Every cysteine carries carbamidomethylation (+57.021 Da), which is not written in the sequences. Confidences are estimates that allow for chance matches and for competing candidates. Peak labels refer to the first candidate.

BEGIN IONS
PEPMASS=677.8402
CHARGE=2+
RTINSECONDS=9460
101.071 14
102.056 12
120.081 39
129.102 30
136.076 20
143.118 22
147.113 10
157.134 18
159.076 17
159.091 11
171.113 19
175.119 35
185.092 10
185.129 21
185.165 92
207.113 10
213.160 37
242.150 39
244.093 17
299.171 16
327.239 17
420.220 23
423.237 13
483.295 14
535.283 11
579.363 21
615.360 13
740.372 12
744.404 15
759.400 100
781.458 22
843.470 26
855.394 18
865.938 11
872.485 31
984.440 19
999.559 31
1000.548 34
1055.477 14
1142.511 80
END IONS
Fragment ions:
175.12: y1 +R
423.24: y3 +FT
740.37: y5 +W(+31.99)V
855.39: y6 +D
984.44: y7 +E
1055.48: y8 +A
1142.51: y9 +S
213.16: b2 +LV
185.17: a2
102.06: Imm-E
120.08: Imm-F
159.09: Imm-W
Rank 1: LVSAEDW(+31.99)VFTR
Assignment confidence: 0.90
Close rivals: -
PTMs: dioxidation on W7 | Chemical formula: C61H91N15O20 | Theoretical neutral mass: 1353.6565 Da | Error: +6.9 ppm | Cleavages seen: 7 of 10 | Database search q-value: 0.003 | Order taken from the database: L1-V2, W7-V8, F9-T10

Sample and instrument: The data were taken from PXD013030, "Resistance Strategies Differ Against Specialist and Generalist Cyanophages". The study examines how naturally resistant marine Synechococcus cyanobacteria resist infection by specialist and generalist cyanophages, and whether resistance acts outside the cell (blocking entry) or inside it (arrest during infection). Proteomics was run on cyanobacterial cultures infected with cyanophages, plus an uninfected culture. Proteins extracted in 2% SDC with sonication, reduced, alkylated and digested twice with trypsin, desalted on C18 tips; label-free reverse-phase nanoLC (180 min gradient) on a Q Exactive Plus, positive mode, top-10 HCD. Peptides were produced with trypsin as the protease. Fragmentation by HCD.